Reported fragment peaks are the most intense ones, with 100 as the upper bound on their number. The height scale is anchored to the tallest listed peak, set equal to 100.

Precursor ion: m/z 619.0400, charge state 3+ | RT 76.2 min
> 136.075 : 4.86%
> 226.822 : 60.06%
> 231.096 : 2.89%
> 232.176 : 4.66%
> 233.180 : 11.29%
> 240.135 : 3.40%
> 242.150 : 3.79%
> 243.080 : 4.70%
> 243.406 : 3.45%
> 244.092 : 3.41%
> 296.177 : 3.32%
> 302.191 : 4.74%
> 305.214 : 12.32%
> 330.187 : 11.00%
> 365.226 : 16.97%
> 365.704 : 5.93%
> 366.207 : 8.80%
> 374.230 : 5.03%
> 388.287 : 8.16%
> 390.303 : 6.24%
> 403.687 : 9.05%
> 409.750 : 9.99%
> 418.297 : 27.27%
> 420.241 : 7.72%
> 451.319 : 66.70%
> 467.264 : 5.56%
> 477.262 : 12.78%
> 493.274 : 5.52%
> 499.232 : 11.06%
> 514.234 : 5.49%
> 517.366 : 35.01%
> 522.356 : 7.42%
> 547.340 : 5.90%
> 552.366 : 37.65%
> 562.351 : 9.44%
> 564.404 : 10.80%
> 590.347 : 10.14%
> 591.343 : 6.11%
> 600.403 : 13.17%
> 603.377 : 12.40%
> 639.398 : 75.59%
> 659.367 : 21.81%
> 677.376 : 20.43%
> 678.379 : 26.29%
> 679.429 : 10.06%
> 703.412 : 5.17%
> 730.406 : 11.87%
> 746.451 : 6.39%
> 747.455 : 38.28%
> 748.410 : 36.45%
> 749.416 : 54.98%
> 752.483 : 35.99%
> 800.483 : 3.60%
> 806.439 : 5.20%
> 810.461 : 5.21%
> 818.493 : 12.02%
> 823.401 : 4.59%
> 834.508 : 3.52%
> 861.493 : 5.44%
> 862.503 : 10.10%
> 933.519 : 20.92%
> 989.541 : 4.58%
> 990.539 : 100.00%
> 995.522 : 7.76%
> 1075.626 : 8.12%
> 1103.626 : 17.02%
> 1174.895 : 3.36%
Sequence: (+304.21)-LVTEADGIISTK(+304.21) (99%)
Chemical formula: C70[13C]14H145N15[15N]4O26; Monoisotopic mass: 1854.0959 Da; Bonds covered: 10 of 11; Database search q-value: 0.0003; Order taken from the database: T3-E4
Explained peaks:
231.096: internal-TE
244.092: internal-ADG
305.214: tag ion
390.303: a(1)
418.297: b(1)
451.319: y(1)
517.366: b(2)
552.366: y(2)
600.403: b(3)-H2O
639.398: y(3)
747.455: b(4)
752.483: y(4)
800.483: b(5)-H2O
818.493: b(5)
933.519: b(6)
990.539: b(7)
1075.626: a(8)
1103.626: b(8)

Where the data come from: Peptides were generated by digestion with trypsin. Measured on Orbitrap Fusion Lumos.